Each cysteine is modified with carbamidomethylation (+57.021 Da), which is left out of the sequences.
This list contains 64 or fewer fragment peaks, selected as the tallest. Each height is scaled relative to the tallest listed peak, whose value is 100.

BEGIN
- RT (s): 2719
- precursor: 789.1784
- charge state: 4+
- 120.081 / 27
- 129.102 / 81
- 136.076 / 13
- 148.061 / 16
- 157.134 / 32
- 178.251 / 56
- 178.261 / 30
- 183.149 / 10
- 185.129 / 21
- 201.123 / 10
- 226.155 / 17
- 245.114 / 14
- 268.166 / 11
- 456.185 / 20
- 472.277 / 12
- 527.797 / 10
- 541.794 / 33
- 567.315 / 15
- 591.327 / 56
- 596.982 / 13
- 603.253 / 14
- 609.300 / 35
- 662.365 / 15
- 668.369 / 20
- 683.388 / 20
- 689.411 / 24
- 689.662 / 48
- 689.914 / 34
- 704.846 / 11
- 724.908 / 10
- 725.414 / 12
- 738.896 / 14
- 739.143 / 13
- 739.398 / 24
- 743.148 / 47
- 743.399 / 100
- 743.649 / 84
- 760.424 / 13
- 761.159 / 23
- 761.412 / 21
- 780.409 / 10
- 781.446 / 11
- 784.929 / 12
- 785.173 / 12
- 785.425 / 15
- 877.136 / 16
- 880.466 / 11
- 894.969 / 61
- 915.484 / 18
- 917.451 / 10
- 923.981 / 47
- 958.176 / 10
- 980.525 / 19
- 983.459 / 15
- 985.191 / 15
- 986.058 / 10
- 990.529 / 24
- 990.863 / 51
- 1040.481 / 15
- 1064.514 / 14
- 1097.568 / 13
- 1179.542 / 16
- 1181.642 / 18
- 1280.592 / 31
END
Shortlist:
  LAPKDIRVNCVVPGIIKTDFSKVFHGNE 99%
Modified residues: only the fixed ones
Precursor mass error: +1.3 ppm
Matched intensity: 45%
Backbone bonds with an ion: 14 of 27
Organism: Homo sapiens
Fragment matches:
148.061: y1
456.185: y4
603.253: y5
917.451: y8
1064.514: y9
1179.542: y10
1280.592: y11
704.846: y12^2+
894.969: y16^2+
596.982: y16^3+
877.136: y23^3+
915.484: y24^3+
958.176: y25^3+
990.529: y26^3+
743.148: y26^4+
185.129: b2
683.388: b12^2+
760.424: b14^2+
157.134: a2
784.929: precursor-17^4+
268.166: int. PGI
120.081: immonium F
743.399: y26^4+ M+1
743.649: y26^4+ M+2
990.863: y26^3+ M+1

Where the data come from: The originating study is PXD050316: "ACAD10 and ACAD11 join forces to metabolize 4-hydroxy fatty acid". Material from Homo sapiens was analysed. Recorded for this sample: material: cell lysate affinity pull-down; extract: anti-HA pull-down. The protein sample was treated with Glu-C for digestion. Spectra from Orbitrap Fusion Lumos, fragmentation method HCD.